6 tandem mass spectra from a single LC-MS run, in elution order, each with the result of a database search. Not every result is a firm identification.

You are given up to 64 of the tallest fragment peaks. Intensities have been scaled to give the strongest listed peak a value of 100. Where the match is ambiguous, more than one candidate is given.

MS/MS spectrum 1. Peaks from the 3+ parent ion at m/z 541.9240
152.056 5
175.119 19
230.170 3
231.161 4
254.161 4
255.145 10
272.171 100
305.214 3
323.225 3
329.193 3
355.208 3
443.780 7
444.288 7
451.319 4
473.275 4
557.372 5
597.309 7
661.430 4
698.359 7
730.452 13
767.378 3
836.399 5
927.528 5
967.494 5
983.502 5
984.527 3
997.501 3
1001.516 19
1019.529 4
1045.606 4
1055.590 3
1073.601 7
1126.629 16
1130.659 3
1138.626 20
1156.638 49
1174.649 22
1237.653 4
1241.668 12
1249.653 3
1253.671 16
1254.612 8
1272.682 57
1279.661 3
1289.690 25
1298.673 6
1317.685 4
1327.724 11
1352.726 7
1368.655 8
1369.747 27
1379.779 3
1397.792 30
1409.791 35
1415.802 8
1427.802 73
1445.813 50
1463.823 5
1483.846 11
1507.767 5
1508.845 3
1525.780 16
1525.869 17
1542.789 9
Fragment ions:
175.12: y(1) +R
272.17: y(2) +P
231.16: b(1)(2+) +[TMTpro]-R
661.43: b(3) +LS
254.16: y(2)-H2O
255.15: y(2)-NH3
355.21: y(3)-H3PO4
597.31: y(6)-H3PO4
698.36: y(7)-H3PO4
557.37: b(2)-NH3
730.45: b(4)-H3PO4
473.28: b(7)-H3PO4(2+)
1073.60: b(8)-H3PO4
1254.61: b(9)-H3PO4
305.21: whole tag
Sequences that fit:
1. [TMTpro]-RLSS[Phospho]TGGQT[Phospho]PR, probability 0.95

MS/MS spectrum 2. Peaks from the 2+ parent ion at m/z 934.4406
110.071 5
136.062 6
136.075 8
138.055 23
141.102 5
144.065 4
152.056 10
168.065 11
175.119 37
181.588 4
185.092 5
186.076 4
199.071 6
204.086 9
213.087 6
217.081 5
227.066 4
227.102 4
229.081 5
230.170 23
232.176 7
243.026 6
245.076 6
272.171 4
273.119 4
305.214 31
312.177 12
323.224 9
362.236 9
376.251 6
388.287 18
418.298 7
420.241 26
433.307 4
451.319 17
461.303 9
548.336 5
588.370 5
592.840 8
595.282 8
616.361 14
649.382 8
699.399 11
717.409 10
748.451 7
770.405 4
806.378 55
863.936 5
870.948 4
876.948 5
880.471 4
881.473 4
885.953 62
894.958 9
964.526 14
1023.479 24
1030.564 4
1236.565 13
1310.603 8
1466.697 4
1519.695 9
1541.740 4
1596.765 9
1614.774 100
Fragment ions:
175.12: y(1) +R
595.28: y(5)
362.24: b(1) +[TMTpro]-G
461.30: b(2) +V
548.34: b(3) +S
649.38: b(4) +T
748.45: b(5) +V
964.53: b(7) +TD
273.12: y(2)-NH3
806.38: y(8)-H3PO4
433.31: a(2)
305.21: whole tag
Sequences that fit:
1. [TMTpro]-GVSTVTDAAS[Phospho]GTFDR, probability 0.98

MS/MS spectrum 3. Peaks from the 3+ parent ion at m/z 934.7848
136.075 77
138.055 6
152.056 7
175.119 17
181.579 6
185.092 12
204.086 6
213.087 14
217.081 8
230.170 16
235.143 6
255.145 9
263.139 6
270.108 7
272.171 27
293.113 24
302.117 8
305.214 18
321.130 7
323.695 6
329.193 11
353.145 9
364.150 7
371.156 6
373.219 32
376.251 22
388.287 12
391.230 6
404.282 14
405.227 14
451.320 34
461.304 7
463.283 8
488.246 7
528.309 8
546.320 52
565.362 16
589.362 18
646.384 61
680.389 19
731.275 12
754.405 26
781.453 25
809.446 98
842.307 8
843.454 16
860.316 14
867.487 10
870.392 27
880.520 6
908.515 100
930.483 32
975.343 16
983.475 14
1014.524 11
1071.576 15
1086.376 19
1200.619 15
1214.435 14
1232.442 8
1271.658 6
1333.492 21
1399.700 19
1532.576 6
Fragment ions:
451.32: y(1) +K[TMTpro]
565.36: y(2) +N
680.39: y(3) +D
843.45: y(4) +Y
930.48: y(5) +S
1399.70: y(10)
376.25: b(1) +[TMTpro]-A
463.28: b(2) +S
870.39: b(5) +T[Phospho]PE
983.48: b(6) +I
546.32: b(3)-H3PO4
270.11: internal-PDG
371.16: internal-TPDG
136.08: Imm-Y
305.21: whole tag
Sequences that fit:
1. [TMTpro]-AST[Phospho]PEIM[Oxidation]ATTPDGTVSYDNK[TMTpro], probability 0.98

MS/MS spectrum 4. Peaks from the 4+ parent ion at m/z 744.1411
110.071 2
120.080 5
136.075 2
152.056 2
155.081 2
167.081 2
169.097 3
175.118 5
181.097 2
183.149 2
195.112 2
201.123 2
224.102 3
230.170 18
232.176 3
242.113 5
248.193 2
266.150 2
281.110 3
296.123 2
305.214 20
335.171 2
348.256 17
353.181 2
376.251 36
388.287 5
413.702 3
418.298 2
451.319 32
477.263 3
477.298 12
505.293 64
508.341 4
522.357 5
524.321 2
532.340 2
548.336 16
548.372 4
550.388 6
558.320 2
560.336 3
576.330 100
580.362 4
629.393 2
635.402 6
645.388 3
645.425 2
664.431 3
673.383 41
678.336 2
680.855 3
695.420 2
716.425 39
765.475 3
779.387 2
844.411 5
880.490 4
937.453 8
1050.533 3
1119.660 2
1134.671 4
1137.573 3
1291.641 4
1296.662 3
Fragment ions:
451.32: y(1) +K[TMTpro]
550.39: y(2) +V
664.43: y(3) +N
765.48: y(4) +T
1119.66: y(8)
560.34: y(8)(2+)
477.26: b(2) +[TMTpro]-GD
678.34: b(5) +GGS
779.39: b(6) +T
937.45: b(8) +TG
1050.53: b(9) +L
1137.57: b(10) +S
1291.64: b(12)-H3PO4
305.21: whole tag
Sequences that fit:
1. [TMTpro]-GDGGSTTGLSAT[Phospho]PPASLPGSLTNVK[TMTpro], probability 0.60
2. [TMTpro]-GDGGSTTGLSATPPAS[Phospho]LPGSLTNVK[TMTpro], probability 0.25
3. another sequence or form, probability 0.15

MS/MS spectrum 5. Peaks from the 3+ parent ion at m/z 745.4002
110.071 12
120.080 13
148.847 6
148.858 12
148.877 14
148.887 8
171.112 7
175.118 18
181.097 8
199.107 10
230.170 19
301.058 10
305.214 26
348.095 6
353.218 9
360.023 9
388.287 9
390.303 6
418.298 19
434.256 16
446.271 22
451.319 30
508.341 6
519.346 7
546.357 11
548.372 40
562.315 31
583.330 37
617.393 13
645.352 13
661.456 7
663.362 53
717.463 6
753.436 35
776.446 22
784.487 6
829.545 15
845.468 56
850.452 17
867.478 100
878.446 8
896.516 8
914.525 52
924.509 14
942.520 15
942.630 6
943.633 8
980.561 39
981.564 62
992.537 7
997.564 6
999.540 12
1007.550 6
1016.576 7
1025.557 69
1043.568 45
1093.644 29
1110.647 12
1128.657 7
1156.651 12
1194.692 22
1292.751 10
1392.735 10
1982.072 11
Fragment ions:
175.12: y(1) +R
446.27: y(4) +SIA
583.33: y(5) +H
753.44: y(7) +GL
867.48: y(8) +N
980.56: y(9) +I
1093.64: y(10) +I
1194.69: y(11) +T
434.26: b(1) +[TMTpro]-E
562.32: b(2) +Q
663.36: b(3) +T
776.45: b(4) +L
850.45: y(8)-NH3
645.35: b(3)-H2O
845.47: b(5)-H3PO4
942.52: b(6)-H3PO4
1043.57: b(7)-H3PO4
1156.65: b(8)-H3PO4
171.11: internal-GL
181.10: internal-PT-H2O
199.11: internal-PT
110.07: Imm-H
305.21: whole tag
Sequences that fit:
1. [TMTpro]-EQTLS[Phospho]PTIINGLHSIAR, probability 0.99

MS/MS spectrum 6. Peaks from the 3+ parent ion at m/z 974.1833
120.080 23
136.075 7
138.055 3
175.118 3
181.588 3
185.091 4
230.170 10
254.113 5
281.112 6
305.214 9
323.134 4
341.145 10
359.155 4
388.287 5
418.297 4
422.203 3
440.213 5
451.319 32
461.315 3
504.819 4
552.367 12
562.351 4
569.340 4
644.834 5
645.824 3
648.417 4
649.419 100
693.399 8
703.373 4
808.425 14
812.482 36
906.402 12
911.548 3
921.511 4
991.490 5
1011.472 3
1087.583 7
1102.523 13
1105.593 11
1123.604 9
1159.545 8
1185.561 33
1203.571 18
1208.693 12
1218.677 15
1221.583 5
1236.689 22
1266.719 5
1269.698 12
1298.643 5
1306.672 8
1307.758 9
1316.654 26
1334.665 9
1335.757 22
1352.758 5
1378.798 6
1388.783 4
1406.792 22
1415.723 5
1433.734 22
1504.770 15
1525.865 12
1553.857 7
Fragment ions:
451.32: y(1) +K[TMTpro]
552.37: y(2) +T
649.42: y(3) +P
812.48: y(4) +Y
911.55: y(5) +V
1269.70: y(9)
461.32: b(1) +[TMTpro]-R
906.40: b(4) +YS[Phospho]D
1221.58: b(7) +LTT
1334.67: b(8) +L
1433.73: b(9) +V
1504.77: b(10) +A
693.40: b(3)-H3PO4
808.43: b(4)-H3PO4
921.51: b(5)-H3PO4
1102.52: b(6)-H2O
1123.60: b(7)-H3PO4
1203.57: b(7)-H2O
1236.69: b(8)-H3PO4
1316.65: b(8)-H2O
1335.76: b(9)-H3PO4
1415.72: b(9)-H2O
1406.79: b(10)-H3PO4
1553.86: b(11)-H3PO4
1087.58: b(17)-H3PO4(2+)
1306.67: a(8)
185.09: internal-PS
359.16: internal-PSSS
120.08: Imm-F
136.08: Imm-Y
305.21: whole tag
Sequences that fit:
1. [TMTpro]-RYS[Phospho]DLTTLVAFPSSSVYPTK[TMTpro], probability 0.99

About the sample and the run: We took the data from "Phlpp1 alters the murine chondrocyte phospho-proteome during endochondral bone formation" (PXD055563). Sample species: Mus musculus. Sample conditions: material: chondrocytes; extract: phosphopeptide enriched (Fe-NTA); fraction: 12. The peptides result from digestion with trypsin. MS/MS acquired on Orbitrap Fusion Lumos.